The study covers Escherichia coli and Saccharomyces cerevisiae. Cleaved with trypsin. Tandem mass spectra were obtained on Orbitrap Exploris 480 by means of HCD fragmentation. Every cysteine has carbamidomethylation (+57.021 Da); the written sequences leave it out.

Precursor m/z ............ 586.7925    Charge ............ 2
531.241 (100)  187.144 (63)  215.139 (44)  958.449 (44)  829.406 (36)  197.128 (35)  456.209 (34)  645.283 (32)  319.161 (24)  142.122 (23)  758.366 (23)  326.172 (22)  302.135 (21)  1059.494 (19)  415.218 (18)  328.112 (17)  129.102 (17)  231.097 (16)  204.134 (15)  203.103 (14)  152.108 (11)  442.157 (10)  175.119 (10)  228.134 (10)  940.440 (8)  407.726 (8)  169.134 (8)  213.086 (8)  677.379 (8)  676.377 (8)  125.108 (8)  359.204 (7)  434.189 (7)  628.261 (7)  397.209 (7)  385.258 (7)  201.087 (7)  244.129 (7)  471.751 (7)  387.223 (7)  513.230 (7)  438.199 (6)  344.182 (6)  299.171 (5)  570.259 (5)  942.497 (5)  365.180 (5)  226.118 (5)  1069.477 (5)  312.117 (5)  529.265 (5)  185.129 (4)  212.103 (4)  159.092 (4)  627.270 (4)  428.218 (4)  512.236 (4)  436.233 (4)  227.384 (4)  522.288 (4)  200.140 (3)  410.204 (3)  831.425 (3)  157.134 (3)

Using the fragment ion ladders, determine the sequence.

The precursor appears at m/z 586.7925 with charge 2+; its neutral mass is 1171.570 Da.

y series, C-terminal end first, starting from the mass of water plus a proton (19.018):
y2 204.134: +185.116 = a gap that may be G + K (this step gives no order)
y3 319.161: +115.027 = D
y4 434.189: +115.028 = possibly D
y5 531.241: +97.052 = P
y6 645.283: +114.042 = N
y7 758.366: +113.083 = L/I
y8 829.406: +71.040 = A
y9 958.449: +129.043 = E
y10 1059.494: +101.045 = T
From the last y ion to the whole peptide (MH+): 113.08 = L/I

Take a proton (1.007) as the start and read the b series from the N-terminus:
b2 215.139: +214.132 = a gap that may be L/I + T (this step gives no order)
b3 344.182: +129.043 = E
b4 415.218: +71.036 = A

From these steps alone: LTEALNP(115.028 Da)D(185.116 Da). Any L could be I.

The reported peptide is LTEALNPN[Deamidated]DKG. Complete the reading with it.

The gap of 115.028 is N[Deamidated], calculated 115.027.
The gap of 185.116 is KG, calculated 185.116.
Total: 1171.572 Da calculated, 1171.570 Da from the precursor.

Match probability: 0.99
Assigned peaks:
y5 531.241
a2 187.144
b2 215.139
y9 958.449
y8 829.406
b2-H2O 197.128
PN[Deamidated]DK internal 456.209
y6 645.283
y3 319.161
y7 758.366
b3-H2O 326.172
y3-NH3 302.135
y10 1059.494
b4 415.218
PN[Deamidated]D internal 328.112
TE internal 231.097
y2 204.134
TE-CO internal 203.103
NPN[Deamidated]D internal 442.157
LN internal 228.134
y9-H2O 940.440
PN[Deamidated] internal 213.086
y4 434.189
y6-NH3 628.261
b4-H2O 397.209
EA internal 201.087
DK internal 244.129
a4 387.223
y5-H2O 513.230
b3 344.182
ALN internal 299.171
AL internal 185.129
NP internal 212.103
y6-H2O 627.270
LN-CO internal 200.140
AL-CO internal 157.134